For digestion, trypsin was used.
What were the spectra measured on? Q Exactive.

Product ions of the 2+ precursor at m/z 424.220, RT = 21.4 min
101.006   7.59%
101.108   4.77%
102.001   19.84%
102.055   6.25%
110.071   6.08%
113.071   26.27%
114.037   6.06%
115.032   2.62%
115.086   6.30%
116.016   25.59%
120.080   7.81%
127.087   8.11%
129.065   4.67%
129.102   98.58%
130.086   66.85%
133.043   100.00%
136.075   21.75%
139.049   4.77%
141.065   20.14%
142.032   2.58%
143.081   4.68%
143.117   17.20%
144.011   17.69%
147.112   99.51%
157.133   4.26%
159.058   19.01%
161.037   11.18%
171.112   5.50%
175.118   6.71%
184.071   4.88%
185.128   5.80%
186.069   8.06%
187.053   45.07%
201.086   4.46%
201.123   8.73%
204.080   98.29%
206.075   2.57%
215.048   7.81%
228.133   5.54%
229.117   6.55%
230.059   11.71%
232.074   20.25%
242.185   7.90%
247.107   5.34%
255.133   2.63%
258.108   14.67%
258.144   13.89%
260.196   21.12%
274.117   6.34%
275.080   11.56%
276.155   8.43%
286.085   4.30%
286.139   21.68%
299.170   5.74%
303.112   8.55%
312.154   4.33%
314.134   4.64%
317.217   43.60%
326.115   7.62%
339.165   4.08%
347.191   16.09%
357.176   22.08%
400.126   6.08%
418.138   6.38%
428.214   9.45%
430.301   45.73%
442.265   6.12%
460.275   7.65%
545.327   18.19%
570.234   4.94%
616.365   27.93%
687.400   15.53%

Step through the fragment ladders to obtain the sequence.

Precursor neutral mass is 846.425 Da (m/z 424.220, charge state 2+).

y ladder, read from the C-terminal end, beginning with water plus a proton (19.018):
y1 147.112: +128.094 = K
y2 260.196: +113.084 = L/I
y3 317.217: +57.021 = G
y4 430.301: +113.084 = L/I
y5 545.327: +115.026 = D
y6 616.365: +71.038 = A
y7 687.400: +71.035 = A
Gap between the last y ion and the whole peptide (MH+): 160.03 = C(+57.02)

b ions read from the N-terminal end; the starting point is a proton (1.007):
b2 232.074: +231.067 = a gap that could be A + C(+57.02)
b3 303.112: +71.038 = A
b4 418.138: +115.026 = D

The peptide assignment is C(+57.02)AADLGLK, for which the calculated mass is 846.427 Da. Telling L from I takes more than these masses.

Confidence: 0.99
Fragment assignments:
101.11,imm K
115.09,internal AA-28
129.10,y1-18
130.09,y1-17
133.04,a1
143.08,internal AA
143.12,internal LG-28
147.11,y1
171.11,internal LG
201.12,internal DL-28
204.08,a2
229.12,internal DL
232.07,b2
242.19,y2-18
258.11,internal AAD
260.20,y2
286.14,internal DLG
303.11,b3
317.22,y3
357.18,internal ADLG
400.13,b4-18
418.14,b4
430.30,y4
545.33,y5
570.23,b6-18
616.37,y6
687.40,y7